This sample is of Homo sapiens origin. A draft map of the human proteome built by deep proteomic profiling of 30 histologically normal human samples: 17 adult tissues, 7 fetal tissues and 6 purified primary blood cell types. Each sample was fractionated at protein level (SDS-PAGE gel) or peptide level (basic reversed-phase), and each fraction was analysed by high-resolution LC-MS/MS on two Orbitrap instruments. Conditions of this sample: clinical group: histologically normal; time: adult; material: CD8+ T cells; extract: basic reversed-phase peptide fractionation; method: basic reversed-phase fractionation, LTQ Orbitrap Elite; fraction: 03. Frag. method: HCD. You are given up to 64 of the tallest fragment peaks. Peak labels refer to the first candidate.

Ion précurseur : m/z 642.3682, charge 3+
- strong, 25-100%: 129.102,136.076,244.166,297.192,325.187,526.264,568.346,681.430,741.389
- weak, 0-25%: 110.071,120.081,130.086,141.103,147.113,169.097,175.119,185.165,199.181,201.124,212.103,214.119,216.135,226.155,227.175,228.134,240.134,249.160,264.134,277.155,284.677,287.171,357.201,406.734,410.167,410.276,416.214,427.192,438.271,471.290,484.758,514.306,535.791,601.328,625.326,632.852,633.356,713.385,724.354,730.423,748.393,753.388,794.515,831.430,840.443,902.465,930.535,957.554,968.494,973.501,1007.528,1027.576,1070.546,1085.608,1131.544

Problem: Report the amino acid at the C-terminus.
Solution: Lysine (K)

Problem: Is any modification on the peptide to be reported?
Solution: No, none.

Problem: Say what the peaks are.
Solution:
- 147.113: y(1) +K
- 244.166: y(2) +P
- 471.290: y(5) +GGI
- 568.346: y(6) +P
- 284.677: y(6)²⁺
- 681.430: y(7) +L
- 794.515: y(8) +L
- 216.135: b(2) +SK
- 741.389: b(8)
- 484.758: b(10)²⁺ +VQ
- 129.102: y(1)-H2O
- 130.086: y(1)-NH3
- 226.155: y(2)-H2O
- 212.103: int PGG
- 228.134: int GGI
- 325.187: int LPGG
- 427.192: int PTGGN
- 526.264: int PTGGNV
- 136.076: immonium Y

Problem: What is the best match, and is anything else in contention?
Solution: SKPTGGNVVQYLLPGGIPK
Match probability: 0.99

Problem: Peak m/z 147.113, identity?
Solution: m/z 147.113 is labelled y(1), which refers to the last residue (K), charge 1+.

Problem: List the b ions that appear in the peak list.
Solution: b2, b8 and b10.

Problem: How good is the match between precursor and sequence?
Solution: Theoretical m/z 642.3667; mass error +2.4 ppm.